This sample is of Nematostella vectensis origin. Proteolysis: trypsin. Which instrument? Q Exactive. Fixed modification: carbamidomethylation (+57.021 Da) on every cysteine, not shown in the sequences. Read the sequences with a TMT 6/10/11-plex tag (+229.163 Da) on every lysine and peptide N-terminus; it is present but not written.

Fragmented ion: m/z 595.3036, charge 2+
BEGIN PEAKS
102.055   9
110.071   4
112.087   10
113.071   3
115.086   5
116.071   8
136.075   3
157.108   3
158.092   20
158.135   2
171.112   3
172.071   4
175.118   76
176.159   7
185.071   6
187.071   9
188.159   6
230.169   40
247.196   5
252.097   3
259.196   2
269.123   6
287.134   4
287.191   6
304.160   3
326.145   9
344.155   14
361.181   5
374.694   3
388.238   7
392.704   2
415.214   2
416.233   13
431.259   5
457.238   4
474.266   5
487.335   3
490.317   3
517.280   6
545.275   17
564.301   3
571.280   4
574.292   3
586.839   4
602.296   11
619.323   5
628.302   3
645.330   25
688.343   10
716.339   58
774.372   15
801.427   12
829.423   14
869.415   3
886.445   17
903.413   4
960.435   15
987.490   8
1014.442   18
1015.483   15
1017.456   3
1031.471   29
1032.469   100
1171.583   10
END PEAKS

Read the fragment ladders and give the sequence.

A precursor at m/z 595.3036 with charge 2+ means a neutral mass of 1188.593 Da.

Reading the y ions from the C-terminus, with water plus a proton (19.018) as the start:
y1 175.118: +156.100 = R
y2 304.160: +129.042 = E
y3 361.181: +57.021 = G
y4 474.266: +113.085 = L/I
y6 645.330: +171.064 = maybe G + N; order not shown
y7 774.372: +129.042 = E
y8 903.413: +129.041 = E
The whole peptide (MH+) lies 286.19 above the last y ion, matching G with the terminal +229.16

b-ion ladder, read starting at the N-terminus, from a single proton (1.007):
b1 287.191: +286.184 = G with the terminal +229.16
b2 416.233: +129.042 = E
b3 545.275: +129.042 = E
b4 602.296: +57.021 = G
b5 716.339: +114.043 = N
b6 829.423: +113.084 = L/I
b7 886.445: +57.022 = G
b8 1015.483: +129.038 = E
MH+ less water exceeds the last b ion by 156.11, corresponding to R

With a calculated mass of 1188.594 Da, GEEGNLGER is the matched peptide. Note that the steps do not separate L from I.

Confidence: 0.99
Interpreted peaks: immonium E (102.055); immonium R-NH3 (112.087); y1-H2O (157.108); y1-NH3 (158.092); internal LG (171.112); internal GN (172.071); y1 (175.118); internal EG (187.071); whole tag (230.169); a1 (259.196); y2-NH3 (287.134); b1 (287.191); y2 (304.160); y3-NH3 (344.155); y3 (361.181); a2 (388.238); b2 (416.233); y4-NH3 (457.238); y4 (474.266); a3 (517.280); b3 (545.275); y5-NH3 (571.280); b4 (602.296); y6-NH3 (628.302); y6 (645.330); a5 (688.343); b5 (716.339); y7 (774.372); a6 (801.427); b6 (829.423); b7-NH3 (869.415); b7 (886.445); y8 (903.413); a8 (987.490); b8 (1015.483)